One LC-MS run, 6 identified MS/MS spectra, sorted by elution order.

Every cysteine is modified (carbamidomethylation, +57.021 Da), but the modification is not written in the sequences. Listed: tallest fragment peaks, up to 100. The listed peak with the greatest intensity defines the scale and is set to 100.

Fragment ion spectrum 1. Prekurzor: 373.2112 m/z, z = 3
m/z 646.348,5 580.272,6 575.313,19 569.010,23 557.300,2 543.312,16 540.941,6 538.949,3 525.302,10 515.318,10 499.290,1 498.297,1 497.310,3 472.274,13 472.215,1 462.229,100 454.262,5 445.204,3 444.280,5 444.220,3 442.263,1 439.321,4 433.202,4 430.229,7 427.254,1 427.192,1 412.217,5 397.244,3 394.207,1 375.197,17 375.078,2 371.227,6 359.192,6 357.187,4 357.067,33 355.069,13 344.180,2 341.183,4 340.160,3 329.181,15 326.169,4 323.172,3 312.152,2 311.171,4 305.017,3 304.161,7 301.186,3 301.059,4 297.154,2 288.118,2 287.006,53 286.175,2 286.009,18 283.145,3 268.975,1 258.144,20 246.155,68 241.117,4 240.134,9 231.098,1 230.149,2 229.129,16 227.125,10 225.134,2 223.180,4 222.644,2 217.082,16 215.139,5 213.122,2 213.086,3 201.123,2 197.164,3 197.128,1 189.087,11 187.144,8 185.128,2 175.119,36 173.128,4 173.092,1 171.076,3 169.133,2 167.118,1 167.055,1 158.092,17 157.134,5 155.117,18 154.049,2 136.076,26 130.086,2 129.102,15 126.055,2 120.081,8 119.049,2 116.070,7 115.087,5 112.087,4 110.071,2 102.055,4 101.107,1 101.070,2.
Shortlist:
1. KETIAISEAR, secure, 99%
Precursor error: -1.9 ppm
Observed mass: 1116.612 Da
Labelled peaks: 462.229: y4+, 246.155: y2+, 175.119: y1+, 258.144: b2+, 575.313: y5+, 158.092: y1-NH3+, 375.197: y3+, 229.129: y2-NH3+, 217.082: SE internal, 543.312: b5+, 472.274: b4+, 189.087: SE-CO internal, 515.318: a5+, 525.302: b5-H2O+, 240.134: b2-H2O+, 187.144: TI-CO internal, 359.192: b3+, 157.134: IA-CO internal, 444.280: a4+, 215.139: TI internal, 454.262: b4-H2O+, 646.348: y6+, 357.187: y3-H2O+, 112.087: immonium R-NH3, 173.128: IS-CO internal, 326.169: ETI-H2O internal, 102.055: immonium E, 341.183: b3-H2O+, 241.117: b2-NH3+, 445.204: y4-NH3+, 444.220: y4-H2O+, 213.086: ET-H2O internal, 230.149: a2+, 557.300: y5-H2O+, 288.118: SEA internal, 185.128: IA internal, 201.123: IS internal, 344.180: ETI internal, 286.175: TIA internal, 231.098: ET internal, 101.107: a1+, 197.128: TI-H2O internal

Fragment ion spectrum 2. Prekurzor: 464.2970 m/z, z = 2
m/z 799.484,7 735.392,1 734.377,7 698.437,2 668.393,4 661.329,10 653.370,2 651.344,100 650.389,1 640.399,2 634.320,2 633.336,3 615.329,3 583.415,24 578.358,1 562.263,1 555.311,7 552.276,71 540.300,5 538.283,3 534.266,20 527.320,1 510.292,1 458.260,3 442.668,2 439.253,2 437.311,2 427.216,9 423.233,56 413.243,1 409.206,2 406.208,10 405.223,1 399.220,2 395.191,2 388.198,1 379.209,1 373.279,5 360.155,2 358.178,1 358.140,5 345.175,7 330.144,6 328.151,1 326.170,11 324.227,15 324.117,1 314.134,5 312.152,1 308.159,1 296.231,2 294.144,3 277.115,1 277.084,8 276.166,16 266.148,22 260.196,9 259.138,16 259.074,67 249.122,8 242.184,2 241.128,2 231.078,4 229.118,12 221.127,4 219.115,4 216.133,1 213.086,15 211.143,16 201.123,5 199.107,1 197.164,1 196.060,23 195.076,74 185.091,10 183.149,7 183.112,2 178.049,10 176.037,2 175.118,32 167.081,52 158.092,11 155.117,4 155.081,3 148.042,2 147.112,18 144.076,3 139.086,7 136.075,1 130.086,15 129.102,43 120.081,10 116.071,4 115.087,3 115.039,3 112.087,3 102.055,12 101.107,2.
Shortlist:
1. KTDPLILK, probable, 90%
Precursor error: -0.7 ppm
Observed mass: 926.579 Da
Labelled peaks: 129.102: y1-H2O+, 583.415: y5+, 147.112: y1+, 130.086: y1-NH3+, 260.196: y2+, 799.484: y7+, 345.175: b3+, 555.311: b5+, 373.279: y3+, 668.393: b6+, 538.283: b5-NH3+, 640.399: a6+, 101.107: a1+, 698.437: y6+, 242.184: y2-H2O+, 328.151: b3-NH3+, 650.389: b6-H2O+, 527.320: a5+

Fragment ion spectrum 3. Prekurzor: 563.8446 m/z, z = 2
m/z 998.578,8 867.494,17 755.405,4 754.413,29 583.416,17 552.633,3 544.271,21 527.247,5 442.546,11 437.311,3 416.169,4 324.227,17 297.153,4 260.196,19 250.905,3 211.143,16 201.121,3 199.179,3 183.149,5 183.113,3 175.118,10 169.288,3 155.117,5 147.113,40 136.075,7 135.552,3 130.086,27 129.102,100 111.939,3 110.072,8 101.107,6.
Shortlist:
1. KADTGAPLLIK, secure, 99%
Precursor error: -1.0 ppm
Observed mass: 1125.675 Da
Labelled peaks: 129.102: y1-H2O+, 147.113: y1+, 754.413: b8+, 130.086: y1-NH3+, 544.271: b6+, 260.196: y2+, 324.227: PLL internal, 583.416: y5+, 867.494: b9+, 211.143: PL internal, 998.578: y10+, 101.107: a1+, 183.149: PL-CO internal, 527.247: b6-NH3+, 297.153: b3-H2O+, 437.311: PLLI internal, 183.113: b2-NH3+

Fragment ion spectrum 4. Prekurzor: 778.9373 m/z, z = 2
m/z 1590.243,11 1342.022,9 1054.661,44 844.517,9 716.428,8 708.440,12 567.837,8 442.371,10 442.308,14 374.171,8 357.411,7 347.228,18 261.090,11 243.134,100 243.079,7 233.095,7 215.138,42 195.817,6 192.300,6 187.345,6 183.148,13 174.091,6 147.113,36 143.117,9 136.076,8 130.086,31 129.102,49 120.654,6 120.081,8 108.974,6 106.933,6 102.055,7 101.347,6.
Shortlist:
1. IEMEPLKGQALSIK, secure, 99%
Precursor error: -2.8 ppm
Observed mass: 1555.860 Da
Labelled peaks: 243.134: b2+, 129.102: y1-H2O+, 1054.661: y10+, 215.138: a2+, 147.113: y1+, 130.086: y1-NH3+, 347.228: y3+, 261.090: EM internal, 844.517: y8+, 716.428: y7+, 374.171: b3+, 102.055: immonium E, 233.095: EM-CO internal, 243.079: EM-H2O internal

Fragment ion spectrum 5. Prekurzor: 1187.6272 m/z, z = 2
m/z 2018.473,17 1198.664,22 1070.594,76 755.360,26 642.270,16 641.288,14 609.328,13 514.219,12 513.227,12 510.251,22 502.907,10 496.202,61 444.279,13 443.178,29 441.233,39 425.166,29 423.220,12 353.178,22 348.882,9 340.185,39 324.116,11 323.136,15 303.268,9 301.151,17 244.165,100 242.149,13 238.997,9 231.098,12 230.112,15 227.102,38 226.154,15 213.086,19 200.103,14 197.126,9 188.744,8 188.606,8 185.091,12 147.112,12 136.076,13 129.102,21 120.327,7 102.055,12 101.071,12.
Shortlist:
1. QTETAQLQLYGAPEITSVSIPK, probable, 90%
Precursor error: -1.2 ppm
Observed mass: 2373.240 Da
Labelled peaks: 244.165: y2+, 1070.594: y10+, 340.185: PEI internal, 441.233: PEIT internal, 227.102: PE internal, 443.178: b4-NH3+, 755.360: b7-NH3+, 1198.664: y12+, 129.102: y1-H2O+, 213.086: b2-NH3+, 301.151: TAQ internal, 642.270: b6-NH3+, 226.154: y2-H2O+, 230.112: b2+, 200.103: AQ internal, 641.288: b6-H2O+, 444.279: y4+, 136.076: immonium Y, 242.149: QL internal, 101.071: a1+, 102.055: immonium E, 147.112: y1+, 231.098: TE internal, 513.227: b5-H2O+

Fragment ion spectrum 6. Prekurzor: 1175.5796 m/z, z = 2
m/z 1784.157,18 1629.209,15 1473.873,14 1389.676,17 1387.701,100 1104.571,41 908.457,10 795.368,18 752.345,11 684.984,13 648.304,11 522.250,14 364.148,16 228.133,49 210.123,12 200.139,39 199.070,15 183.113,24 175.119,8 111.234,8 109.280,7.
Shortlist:
1. QVISEFMQPDAPVIFGSSAGNR, probable, 90%
Precursor error: +1.0 ppm
Observed mass: 2349.145 Da
Labelled peaks: 1387.701: y14+, 228.133: b2+, 1104.571: y11+, 200.139: a2+, 795.368: y8+, 364.148: SEF internal, 210.123: b2-H2O+, 648.304: y7+, 908.457: y9+, 175.119: y1+

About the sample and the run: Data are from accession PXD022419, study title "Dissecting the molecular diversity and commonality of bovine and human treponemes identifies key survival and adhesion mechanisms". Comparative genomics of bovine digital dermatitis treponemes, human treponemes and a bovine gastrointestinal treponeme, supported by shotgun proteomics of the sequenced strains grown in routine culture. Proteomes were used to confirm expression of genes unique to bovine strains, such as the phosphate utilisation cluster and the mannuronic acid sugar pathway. Recorded for this sample: material: cell pellet. Proteolysis was carried out with trypsin. The instrument was Q Exactive.